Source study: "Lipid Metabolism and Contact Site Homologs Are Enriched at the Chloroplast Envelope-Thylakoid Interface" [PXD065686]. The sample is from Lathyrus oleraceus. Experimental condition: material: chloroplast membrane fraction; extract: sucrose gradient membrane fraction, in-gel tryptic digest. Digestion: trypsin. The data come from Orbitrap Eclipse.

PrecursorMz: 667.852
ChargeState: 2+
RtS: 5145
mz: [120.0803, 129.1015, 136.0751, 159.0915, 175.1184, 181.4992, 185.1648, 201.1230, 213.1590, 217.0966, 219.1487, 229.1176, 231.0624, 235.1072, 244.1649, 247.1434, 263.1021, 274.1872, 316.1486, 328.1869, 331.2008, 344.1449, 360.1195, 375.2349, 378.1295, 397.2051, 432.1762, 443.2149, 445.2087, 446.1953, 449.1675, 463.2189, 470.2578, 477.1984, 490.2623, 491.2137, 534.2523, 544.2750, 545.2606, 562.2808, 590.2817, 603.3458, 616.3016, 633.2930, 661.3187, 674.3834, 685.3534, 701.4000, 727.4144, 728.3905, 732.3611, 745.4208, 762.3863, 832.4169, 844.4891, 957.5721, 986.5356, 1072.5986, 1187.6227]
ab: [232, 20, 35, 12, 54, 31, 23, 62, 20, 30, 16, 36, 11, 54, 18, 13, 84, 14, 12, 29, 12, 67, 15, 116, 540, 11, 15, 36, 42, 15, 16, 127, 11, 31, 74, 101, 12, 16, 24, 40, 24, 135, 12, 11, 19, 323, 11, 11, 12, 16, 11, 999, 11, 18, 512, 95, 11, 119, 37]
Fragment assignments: [(120.08, "imm F"), (175.12, "y1"), (185.16, "internal LV-CO"), (201.12, "internal TV"), (213.16, "internal LV"), (229.12, "internal DL"), (231.06, "internal DD"), (235.11, "a2"), (263.10, "b2"), (274.19, "y2"), (316.15, "internal DTV"), (328.19, "internal DLV"), (344.14, "internal DDL"), (360.12, "b3-H2O"), (375.23, "y3"), (378.13, "b3"), (443.21, "internal DDLV"), (463.22, "a4"), (490.26, "y4"), (491.21, "b4"), (590.28, "b5"), (603.35, "y5"), (661.32, "b6"), (674.38, "y6"), (727.41, "y7-H2O"), (728.39, "y7-NH3"), (732.36, "b7"), (745.42, "y7"), (844.49, "y8"), (957.57, "y9"), (1072.60, "y10"), (1187.62, "y11")]
Suggested sequence: FDDLVAAIDTVR
Confidence: secure, 99%
PTMs: none; Elemental formula: C59H95N15O20; Share of listed intensity explained: 89%; Bond coverage: 11 of 11; Order taken from the database: none